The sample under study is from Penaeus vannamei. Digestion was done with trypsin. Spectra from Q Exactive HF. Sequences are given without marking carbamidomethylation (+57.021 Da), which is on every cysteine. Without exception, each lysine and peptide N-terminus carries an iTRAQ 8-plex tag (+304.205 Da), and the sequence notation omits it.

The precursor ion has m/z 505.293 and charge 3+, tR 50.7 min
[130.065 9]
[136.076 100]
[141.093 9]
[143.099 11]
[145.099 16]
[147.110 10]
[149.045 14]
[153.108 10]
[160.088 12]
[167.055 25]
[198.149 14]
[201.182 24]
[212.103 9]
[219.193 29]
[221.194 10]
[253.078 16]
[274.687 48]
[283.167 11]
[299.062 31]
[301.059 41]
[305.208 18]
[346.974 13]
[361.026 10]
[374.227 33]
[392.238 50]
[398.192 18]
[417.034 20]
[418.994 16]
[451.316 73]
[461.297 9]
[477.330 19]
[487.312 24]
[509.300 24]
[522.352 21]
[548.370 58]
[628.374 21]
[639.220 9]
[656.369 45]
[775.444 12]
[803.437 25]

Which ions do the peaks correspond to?
451.316 (y1), 548.370 (y2), 274.687 (y2++), 509.300 (b2), 656.369 (b3), 803.437 (b4), 628.374 (a3), 775.444 (a4), 136.076 (immonium Y)

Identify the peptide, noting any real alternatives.
FGFFYPK, 0.95